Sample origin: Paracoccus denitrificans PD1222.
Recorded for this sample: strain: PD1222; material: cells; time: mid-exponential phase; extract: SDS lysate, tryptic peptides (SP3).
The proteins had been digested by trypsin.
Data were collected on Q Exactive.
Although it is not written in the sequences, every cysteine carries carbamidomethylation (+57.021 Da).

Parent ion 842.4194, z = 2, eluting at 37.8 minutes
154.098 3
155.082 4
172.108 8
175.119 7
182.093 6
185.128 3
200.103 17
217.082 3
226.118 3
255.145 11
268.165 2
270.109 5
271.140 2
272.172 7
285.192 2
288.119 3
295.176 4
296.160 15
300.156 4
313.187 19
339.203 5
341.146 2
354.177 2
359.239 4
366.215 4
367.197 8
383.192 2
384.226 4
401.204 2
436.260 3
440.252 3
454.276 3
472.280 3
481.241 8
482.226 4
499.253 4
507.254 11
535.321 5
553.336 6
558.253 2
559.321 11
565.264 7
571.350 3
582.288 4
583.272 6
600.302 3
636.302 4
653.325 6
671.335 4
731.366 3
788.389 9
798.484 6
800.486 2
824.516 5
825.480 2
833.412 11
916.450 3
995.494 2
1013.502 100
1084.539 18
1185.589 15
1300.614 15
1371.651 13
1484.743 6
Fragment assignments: 175.119 y1 +R, 359.239 y3 +AL, 559.321 y5 +AE, 731.366 y7 +GD, 788.389 y8 +G, 916.450 y9 +Q, 1013.502 y10 +P, 507.254 y10^2, 1084.539 y11 +A, 1185.589 y12 +T, 1300.614 y13 +D, 1371.651 y14 +A, 1484.743 y15 +L, 200.103 b2 +QA, 313.187 b3 +L, 384.226 b4 +A, 499.253 b5 +D, 600.302 b6 +T, 671.335 b7 +A, 995.494 y10-18, 182.093 b2-18, 295.176 b3-18, 296.160 b3-17, 366.215 b4-18, 367.197 b4-17, 481.241 b5-18, 482.226 b5-17, 582.288 b6-18, 583.272 b6-17, 653.325 b7-18, 172.108 a2, 285.192 a3, 833.412 p-18^2, 185.128 int AL, 217.082 int DT, 226.118 int PQ, 270.109 int ADT-18, 288.119 int ADT, 300.156 int LAD, 354.177 int APQG, 401.204 int LADT
Candidate peptides:
* QALADTAPQGGDAEALR (0.99)
Mods: none | Mass error: +1.1 ppm | Intensity explained: 80% | Cleavages seen: 12 of 16 | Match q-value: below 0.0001 | Source protein: Phage tail protein (Pden_1996, A1B3J4) | Position in protein: 236-252 | Taxon: Paracoccus denitrificans | Measured neutral mass: 1682.824 Da